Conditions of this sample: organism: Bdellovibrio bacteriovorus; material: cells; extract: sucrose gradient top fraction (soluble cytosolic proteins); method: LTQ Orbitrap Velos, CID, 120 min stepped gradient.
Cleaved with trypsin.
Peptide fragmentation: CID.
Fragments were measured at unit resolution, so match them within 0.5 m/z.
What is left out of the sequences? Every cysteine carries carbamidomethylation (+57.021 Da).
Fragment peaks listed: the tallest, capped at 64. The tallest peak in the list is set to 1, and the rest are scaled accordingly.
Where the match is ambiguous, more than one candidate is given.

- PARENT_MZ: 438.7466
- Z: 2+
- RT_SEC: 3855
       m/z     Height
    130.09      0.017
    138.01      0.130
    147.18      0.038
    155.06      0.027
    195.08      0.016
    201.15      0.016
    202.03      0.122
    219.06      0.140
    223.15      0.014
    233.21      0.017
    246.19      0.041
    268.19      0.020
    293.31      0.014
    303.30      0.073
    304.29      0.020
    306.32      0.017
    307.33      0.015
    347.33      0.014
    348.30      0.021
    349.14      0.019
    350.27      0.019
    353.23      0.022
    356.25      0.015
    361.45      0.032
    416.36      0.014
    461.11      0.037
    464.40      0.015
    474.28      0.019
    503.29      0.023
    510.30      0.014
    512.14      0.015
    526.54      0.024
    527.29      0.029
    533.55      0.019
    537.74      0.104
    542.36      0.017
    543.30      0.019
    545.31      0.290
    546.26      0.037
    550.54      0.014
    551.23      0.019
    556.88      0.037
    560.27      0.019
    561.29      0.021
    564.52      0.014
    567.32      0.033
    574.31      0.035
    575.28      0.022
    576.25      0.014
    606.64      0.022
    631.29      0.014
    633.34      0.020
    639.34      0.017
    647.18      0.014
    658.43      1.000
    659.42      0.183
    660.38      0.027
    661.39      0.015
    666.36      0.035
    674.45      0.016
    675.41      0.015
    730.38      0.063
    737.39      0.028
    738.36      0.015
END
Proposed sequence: AM(ox)IELGVK (confidence 99%)
Calculated monoisotopic mass: 875.4786 Da | Precursor error: +0.0 ppm | Explained intensity: 63% | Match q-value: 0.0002 | Source protein: DNA ligase (ligA, Q6MRL9) | Location: 595-602 | Residues the ladder does not order: A1-M2
Peak assignments: 147.18 = y1, 246.19 = y2, 303.30 = y3, 545.31 = y5, 658.43 = y6, 219.06 = b2, 461.11 = b4, 574.31 = b5, 730.38 = b7, 527.29 = y5-H2O, 202.03 = b2-NH3, 659.42 = y6 M+1